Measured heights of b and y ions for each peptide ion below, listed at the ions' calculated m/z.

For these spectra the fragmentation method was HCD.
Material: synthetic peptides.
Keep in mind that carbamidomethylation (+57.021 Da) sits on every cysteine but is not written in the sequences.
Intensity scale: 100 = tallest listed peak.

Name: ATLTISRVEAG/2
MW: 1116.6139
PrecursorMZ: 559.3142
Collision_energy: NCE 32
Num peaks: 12
147.076 9 y2
173.092 35 b2
286.176 8 b3
372.224 1 b7++
387.224 8 b4
531.289 7 y5
618.321 57 y6
731.405 61 y7
743.441 5 b7
832.452 100 y8
945.536 42 y9
971.552 9 b9

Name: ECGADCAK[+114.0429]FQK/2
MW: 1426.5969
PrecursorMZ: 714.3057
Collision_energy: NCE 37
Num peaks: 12
147.113 61 y1
275.171 42 y2
290.081 39 b2
347.102 48 b3
418.139 8 b4
422.240 100 y3
664.378 70 y4
735.415 51 y5
895.445 76 y6
1010.472 77 y7
1081.510 39 y8
1138.531 80 y9

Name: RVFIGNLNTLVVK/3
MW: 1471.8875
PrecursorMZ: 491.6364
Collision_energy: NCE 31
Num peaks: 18
147.113 33 y1
173.128 3 y3++
246.181 25 y2
256.177 8 b2
287.179 4 b5++
344.200 5 b6++
345.250 18 y3
400.742 5 b7++
403.245 65 b3
458.334 10 y4
508.288 6 b9++
516.329 35 b4
559.381 32 y5
573.351 46 b5
673.424 47 y6
687.394 100 b6
786.508 11 y7
800.478 11 b7

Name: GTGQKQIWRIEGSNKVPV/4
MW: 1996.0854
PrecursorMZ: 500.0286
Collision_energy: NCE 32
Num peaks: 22
118.086 2 y1
159.076 11 b2
215.139 100 y2
314.207 3 y3
344.156 2 b4
472.251 2 b5
528.291 3 b9++
584.833 1 b10++
594.992 8 b16+++
600.310 7 b6
613.679 3 y16+++
627.343 2 b17+++
642.857 3 y11++
647.362 2 y17+++
649.354 3 b11++
677.865 3 b12++
700.399 1 y7
713.394 2 b7
721.381 3 b13++
763.428 7 y13++
778.402 4 b14++
842.450 4 b15++

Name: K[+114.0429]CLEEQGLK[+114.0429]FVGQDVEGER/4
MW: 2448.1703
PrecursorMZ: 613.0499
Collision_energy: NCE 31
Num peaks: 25
175.119 13 y1
295.151 4 y5++
361.183 48 y3
387.676 3 b5++
403.176 11 b2
490.226 100 y4
516.260 18 b3
589.294 37 y5
645.302 24 b4
657.827 5 b9++
689.341 19 y11++
704.321 50 y6
731.361 11 b10++
774.345 21 b5
780.896 19 b11++
809.406 8 b12++
832.380 10 y7
889.401 35 y8
902.404 10 b6
930.949 18 b14++
959.425 19 b7
988.469 10 y9
1072.509 13 b8
1073.515 6 b17++
1135.538 9 y10